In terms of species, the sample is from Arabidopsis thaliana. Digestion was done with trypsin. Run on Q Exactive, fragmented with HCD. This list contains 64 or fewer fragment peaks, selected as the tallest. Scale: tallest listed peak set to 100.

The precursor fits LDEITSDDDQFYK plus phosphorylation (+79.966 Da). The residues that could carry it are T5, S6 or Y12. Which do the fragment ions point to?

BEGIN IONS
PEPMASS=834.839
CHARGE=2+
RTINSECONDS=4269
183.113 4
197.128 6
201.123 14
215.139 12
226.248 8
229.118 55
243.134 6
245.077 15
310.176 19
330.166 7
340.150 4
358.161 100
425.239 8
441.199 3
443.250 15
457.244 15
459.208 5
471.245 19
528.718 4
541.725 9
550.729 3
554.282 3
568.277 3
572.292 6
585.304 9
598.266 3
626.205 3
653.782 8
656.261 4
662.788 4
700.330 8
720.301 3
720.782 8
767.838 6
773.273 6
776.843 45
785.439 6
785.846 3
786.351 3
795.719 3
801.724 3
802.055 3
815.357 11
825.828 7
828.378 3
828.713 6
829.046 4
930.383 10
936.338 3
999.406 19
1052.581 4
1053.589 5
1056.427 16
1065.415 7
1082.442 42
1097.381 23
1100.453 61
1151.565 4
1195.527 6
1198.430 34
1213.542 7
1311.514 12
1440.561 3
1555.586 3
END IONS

S6 is the site: LDEITS(ph)DDDQFYK. Agreement with b5 at 572.292 and y8 at 1097.381 is found for S6 but not for T5. The ion evidence from y2 at 310.176, y3 at 457.244 and y6 at 815.357 matches a modified S6 and not a modification on Y12.

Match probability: 99%
Matched peaks: 310.176 is y2; 457.244 is y3; 585.304 is y4; 700.330 is y5; 815.357 is y6; 930.383 is y7; 1097.381 is y8; 1198.430 is y9; 1311.514 is y10; 656.261 is y10^2; 1440.561 is y11; 720.782 is y11^2; 1555.586 is y12; 229.118 is b2; 358.161 is b3; 471.245 is b4; 572.292 is b5; 568.277 is y4-NH3; 999.406 is y8-H3PO4; 1100.453 is y9-H3PO4; 550.729 is y9-H3PO4^2; 1213.542 is y10-H3PO4; 340.150 is b3-H2O; 554.282 is b5-H2O; 201.123 is a2; 330.166 is a3; 443.250 is a4; 785.846 is precursor-H3PO4^2; 825.828 is precursor-H2O^2; 197.128 is internal-IT-H2O; 215.139 is internal-IT; 243.134 is internal-EI; 245.077 is internal-DE; 459.208 is internal-DEIT; 786.351 is precursor-H3PO4^2 isotope